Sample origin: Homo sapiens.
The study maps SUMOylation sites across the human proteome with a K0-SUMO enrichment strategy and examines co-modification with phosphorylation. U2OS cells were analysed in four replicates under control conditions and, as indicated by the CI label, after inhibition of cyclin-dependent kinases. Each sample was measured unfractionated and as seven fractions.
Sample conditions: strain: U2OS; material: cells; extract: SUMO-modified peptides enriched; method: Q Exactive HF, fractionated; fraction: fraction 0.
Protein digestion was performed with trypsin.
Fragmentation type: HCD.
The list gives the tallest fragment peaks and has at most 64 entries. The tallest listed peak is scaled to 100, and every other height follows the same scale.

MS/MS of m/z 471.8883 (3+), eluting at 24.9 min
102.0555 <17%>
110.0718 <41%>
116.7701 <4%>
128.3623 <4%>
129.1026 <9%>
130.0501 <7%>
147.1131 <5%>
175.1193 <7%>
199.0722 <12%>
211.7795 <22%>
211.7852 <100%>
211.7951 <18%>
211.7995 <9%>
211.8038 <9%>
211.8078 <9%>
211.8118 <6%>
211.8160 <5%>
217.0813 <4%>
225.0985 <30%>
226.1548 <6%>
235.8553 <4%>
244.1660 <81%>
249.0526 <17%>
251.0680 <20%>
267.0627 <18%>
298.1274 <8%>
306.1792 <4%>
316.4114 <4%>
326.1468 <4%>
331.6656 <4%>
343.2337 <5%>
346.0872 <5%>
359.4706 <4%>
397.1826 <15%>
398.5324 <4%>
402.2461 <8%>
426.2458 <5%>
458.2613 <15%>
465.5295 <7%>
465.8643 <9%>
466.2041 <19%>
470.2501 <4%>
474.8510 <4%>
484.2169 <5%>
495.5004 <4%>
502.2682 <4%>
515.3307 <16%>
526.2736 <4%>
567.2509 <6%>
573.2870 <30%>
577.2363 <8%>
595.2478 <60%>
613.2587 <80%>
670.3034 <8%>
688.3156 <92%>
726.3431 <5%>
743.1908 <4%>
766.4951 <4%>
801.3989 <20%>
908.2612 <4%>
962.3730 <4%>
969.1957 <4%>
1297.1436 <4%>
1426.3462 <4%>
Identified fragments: 102.0555 -> imm(E), 110.0718 -> imm(H), 129.1026 -> y1-H2O, 147.1131 -> y1, 199.0722 -> int. SE-H2O, 217.0813 -> int. SE, 225.0985 -> b2, 226.1548 -> y2-H2O, 244.1660 -> y2, 298.1274 -> b6-H2O 2+, 326.1468 -> b3, 343.2337 -> y3, 346.0872 -> int. DDD, 397.1826 -> b4, 458.2613 -> y4, 484.2169 -> b5, 573.2870 -> y5, 595.2478 -> b6-H2O, 613.2587 -> b6, 670.3034 -> y6-H2O, 688.3156 -> y6, 726.3431 -> b7, 801.3989 -> y7
Leading candidate: SHTASELDDDVPK
ID confidence: 99%
Lower-ranked matches: n/a
Elemental formula: C58H92N16O25
Calculated monoisotopic mass: 1412.6420 Da
Mass error: +0.8 ppm
Matched intensity: 58%
Backbone bonds with an ion: 11 of 12
Protein match: Zinc finger protein 64 (ZFP64, Q9NTW7)
Protein positions: 252-264
Protein's organism: Homo sapiens
Precursor neutral mass: 1412.643 Da